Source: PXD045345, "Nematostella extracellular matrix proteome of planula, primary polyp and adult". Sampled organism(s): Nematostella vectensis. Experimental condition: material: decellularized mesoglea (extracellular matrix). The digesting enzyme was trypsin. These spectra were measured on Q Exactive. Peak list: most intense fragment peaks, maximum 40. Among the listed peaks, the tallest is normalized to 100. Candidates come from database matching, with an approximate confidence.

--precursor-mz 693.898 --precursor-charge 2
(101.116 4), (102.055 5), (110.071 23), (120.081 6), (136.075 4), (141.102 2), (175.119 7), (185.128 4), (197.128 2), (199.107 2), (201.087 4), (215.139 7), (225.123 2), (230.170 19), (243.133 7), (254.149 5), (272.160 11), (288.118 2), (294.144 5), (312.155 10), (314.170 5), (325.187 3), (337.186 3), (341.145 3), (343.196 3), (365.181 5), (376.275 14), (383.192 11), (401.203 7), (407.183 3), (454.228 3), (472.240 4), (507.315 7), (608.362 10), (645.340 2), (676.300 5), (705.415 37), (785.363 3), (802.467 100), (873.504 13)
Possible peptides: {"EISALAPPTMK(+229.16)": 0.99}
Chemical formula: C59[13C]4H108N13[15N]O18S; Calculated mass: 1385.7791 Da; Bonds covered: 8 of 10; Order taken from the database: E1-I2, S3-A4
Peak labels:
a(1): 102.06
int. AL: 185.13
int. PT: 199.11
a(2): 215.14
b(2)-18: 225.12
cleaved tag: 230.17
b(2): 243.13
int. ISA-18: 254.15
int. ISA: 272.16
b(3)-18: 312.16
int. SALA: 343.20
y(1): 376.28
b(4)-18: 383.19
b(4): 401.20
y(2): 507.32
y(3): 608.36
y(4): 705.42
y(5): 802.47
y(6): 873.50